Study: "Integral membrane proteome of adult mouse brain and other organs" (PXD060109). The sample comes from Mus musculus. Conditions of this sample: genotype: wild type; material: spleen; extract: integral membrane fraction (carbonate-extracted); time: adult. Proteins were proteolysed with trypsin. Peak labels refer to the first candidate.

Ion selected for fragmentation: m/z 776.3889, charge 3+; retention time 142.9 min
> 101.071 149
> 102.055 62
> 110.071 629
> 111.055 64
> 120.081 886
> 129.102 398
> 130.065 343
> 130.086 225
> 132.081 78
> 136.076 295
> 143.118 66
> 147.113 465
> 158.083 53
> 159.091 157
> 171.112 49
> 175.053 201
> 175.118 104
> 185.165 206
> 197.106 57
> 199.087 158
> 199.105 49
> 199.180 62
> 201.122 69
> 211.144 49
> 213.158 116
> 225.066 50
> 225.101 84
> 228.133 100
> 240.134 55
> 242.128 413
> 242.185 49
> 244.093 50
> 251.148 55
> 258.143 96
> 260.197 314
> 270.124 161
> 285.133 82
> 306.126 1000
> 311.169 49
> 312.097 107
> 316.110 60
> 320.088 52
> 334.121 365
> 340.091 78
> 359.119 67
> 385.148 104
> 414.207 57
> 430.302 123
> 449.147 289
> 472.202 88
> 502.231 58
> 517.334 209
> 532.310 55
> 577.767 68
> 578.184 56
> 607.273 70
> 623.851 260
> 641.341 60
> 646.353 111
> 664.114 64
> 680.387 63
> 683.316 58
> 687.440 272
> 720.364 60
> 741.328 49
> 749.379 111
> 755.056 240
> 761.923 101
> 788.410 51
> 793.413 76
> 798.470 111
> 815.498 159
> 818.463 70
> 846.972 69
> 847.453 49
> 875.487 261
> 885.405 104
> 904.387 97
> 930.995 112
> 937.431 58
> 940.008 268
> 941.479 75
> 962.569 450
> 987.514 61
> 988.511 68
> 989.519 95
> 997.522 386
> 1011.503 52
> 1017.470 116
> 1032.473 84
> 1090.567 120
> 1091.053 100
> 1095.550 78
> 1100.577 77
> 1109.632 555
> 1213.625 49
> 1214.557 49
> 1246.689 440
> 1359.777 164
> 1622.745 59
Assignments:
m/z 147.113: y_1+ +K
m/z 260.197: y_2+ +L
m/z 430.302: y_4+ +GL
m/z 517.334: y_5+ +S
m/z 687.440: y_7+ +GL
m/z 815.498: y_8+ +Q
m/z 962.569: y_9+ +F
m/z 1109.632: y_10+ +F
m/z 1246.689: y_11+ +H
m/z 623.851: y_11++
m/z 1359.777: y_12+ +L
m/z 680.387: y_12++
m/z 761.923: y_13++ +Y
m/z 818.463: y_14++ +L
m/z 846.972: y_15++ +G
m/z 875.487: y_16++ +G
m/z 940.008: y_17++ +E
m/z 997.522: y_18++ +D
m/z 1090.567: y_19++ +W
m/z 334.121: b_2+ +M(+15.99)W
m/z 449.147: b_3+ +D
m/z 129.102: y_1-H2O+
m/z 130.086: y_1-NH3+
m/z 242.185: y_2-H2O+
m/z 798.470: y_8-NH3+
m/z 930.995: y_17-H2O++
m/z 988.511: y_18-H2O++
m/z 270.124: b_2-CH4SO+
m/z 316.110: b_2-H2O+
m/z 385.148: b_3-CH4SO+
m/z 904.387: b_8-CH4SO+
m/z 1017.470: b_9-CH4SO+
m/z 306.126: a_2+
m/z 755.056: parent-CH4SO+++
m/z 143.118: internal GL-CO
m/z 171.112: internal GL
m/z 201.122: internal LS
m/z 228.133: internal GGL
m/z 240.134: internal GLS-H2O
m/z 244.093: internal EGG
m/z 251.148: internal LH
m/z 258.143: internal GLS
m/z 285.133: internal HF
m/z 359.119: internal DEGG
m/z 101.071: Imm-Q
m/z 102.055: Imm-E
m/z 110.071: Imm-H
m/z 120.081: Imm-F
m/z 136.076: Imm-Y
m/z 159.091: Imm-W
Putative IDs:
1) M(+15.99)WDEGGLYLHFFQGLSGLLK (prob. 99%)
Modified residues: oxidation on M1; Elemental formula: C110H159N25O29S; Calculated monoisotopic mass: 2326.1456 Da; Intensity explained: 71%; Backbone bonds with an ion: 17 of 19; Residues whose order the peaks leave open: G14-L15, G17-L18